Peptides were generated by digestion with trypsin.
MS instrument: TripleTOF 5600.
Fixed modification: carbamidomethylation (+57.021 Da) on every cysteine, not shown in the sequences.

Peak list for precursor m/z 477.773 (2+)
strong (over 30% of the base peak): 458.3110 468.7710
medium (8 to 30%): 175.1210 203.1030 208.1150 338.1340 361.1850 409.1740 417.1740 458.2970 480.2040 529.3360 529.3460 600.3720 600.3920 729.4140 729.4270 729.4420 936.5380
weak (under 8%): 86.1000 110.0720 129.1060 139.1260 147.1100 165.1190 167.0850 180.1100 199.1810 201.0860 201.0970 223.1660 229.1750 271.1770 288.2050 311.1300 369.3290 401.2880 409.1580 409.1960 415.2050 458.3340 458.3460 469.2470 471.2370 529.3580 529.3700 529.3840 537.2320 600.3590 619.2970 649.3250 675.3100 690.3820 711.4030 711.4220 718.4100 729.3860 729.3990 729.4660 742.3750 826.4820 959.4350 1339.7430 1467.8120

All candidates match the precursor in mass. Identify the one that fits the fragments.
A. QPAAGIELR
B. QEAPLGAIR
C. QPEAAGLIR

Option: C; peptide: QPEAAGLIR.

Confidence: 0.99
What each peak is:
mz,ion
175.1210,y1
201.0860,EA internal
271.1770,y2-NH3
288.2050,y2
338.1340,b3-NH3
401.2880,y3
409.1740,b4-NH3
458.3110,y4
468.7710,prec-H2O++
480.2040,b5-NH3
529.3460,y5
537.2320,b6-NH3
600.3920,y6
649.3250,b7-H2O
711.4220,y7-H2O
729.4270,y7
826.4820,y8